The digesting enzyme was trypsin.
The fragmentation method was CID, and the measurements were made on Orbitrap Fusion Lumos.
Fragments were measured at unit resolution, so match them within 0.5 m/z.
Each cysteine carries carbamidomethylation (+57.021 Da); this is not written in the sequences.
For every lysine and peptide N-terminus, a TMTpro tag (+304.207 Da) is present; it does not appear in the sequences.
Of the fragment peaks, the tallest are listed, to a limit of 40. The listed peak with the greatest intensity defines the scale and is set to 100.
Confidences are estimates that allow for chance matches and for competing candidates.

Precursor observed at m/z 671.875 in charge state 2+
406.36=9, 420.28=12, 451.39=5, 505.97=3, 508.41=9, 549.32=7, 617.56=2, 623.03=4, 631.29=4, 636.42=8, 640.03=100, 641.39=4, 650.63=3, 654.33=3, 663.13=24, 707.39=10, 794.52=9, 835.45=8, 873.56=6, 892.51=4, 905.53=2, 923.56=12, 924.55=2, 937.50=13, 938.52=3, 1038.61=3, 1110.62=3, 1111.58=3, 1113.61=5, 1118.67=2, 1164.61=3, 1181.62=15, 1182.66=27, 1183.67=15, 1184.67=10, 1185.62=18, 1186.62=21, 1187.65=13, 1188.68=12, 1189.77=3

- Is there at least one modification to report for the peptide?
  No modifications to list.

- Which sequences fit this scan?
  - DESAQGK (very high)

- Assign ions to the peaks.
  420.28 is b1 | 451.39 is y1 | 508.41 is y2 | 549.32 is b2 | 636.42 is y3 or b3 | 663.13 is parent-18^2+ | 707.39 is b4 or y4 | 794.52 is y5 | 835.45 is b5 | 892.51 is b6 | 905.53 is y6-18 | 923.56 is y6 | 924.55 is y6 M+1

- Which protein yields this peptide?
  Transcription factor A, mitochondrial (Tfam, Q91ZW1), residues 174 to 180.

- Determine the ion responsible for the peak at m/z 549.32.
  The ion b2 gives the peak at m/z 549.32; it corresponds to the first 2 residues (DE), charge 1+.